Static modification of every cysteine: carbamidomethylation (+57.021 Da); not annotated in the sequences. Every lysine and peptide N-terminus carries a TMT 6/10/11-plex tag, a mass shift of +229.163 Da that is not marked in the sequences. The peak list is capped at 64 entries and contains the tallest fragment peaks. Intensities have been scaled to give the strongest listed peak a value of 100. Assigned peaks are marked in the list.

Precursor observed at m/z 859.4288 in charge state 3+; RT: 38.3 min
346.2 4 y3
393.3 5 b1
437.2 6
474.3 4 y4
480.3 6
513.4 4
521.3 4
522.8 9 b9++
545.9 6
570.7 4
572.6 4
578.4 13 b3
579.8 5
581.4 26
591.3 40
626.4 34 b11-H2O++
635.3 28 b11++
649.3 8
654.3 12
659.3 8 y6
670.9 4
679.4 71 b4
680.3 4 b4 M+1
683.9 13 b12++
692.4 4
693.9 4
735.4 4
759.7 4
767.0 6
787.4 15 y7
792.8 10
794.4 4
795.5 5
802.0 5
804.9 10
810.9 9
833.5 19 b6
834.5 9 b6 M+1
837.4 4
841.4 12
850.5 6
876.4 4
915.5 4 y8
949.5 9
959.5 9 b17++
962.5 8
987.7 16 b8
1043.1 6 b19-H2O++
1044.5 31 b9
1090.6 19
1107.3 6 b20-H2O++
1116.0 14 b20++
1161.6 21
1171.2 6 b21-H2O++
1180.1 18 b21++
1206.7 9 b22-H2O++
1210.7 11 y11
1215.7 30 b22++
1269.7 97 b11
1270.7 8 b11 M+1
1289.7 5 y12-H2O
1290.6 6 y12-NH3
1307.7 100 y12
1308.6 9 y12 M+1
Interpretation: YGQTPGPGGPQPPPTQQGQQQAQ, 99%
PTMs: only the fixed ones
Formula: C108[13C]4H171N32[15N]O37
Intensity explained: 69%
Bond coverage: 15 of 22
Taxon: Homo sapiens
Specificity: one end was not made by the enzyme
Residues the ladder does not order: G2-Q3, P5-G6, P7-G8, P10-Q11, P13-T15, G18-Q19

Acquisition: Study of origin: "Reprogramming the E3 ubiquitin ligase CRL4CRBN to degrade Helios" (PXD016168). The sample was taken from Homo sapiens. Conditions of this sample: run type: fraction series; strain: Jurkat; material: cells; health: T-cell acute lymphoblastic leukemia cell line; time: 4 hours; tmt channels: vehicle (DMSO) x3, ALV1 1 µM, ALV2 1 µM; fraction: 9. Proteins were cut into peptides with trypsin. Spectra from Orbitrap Fusion Lumos, fragmentation method CID. Fragments were measured at unit resolution, so match them within 0.5 m/z.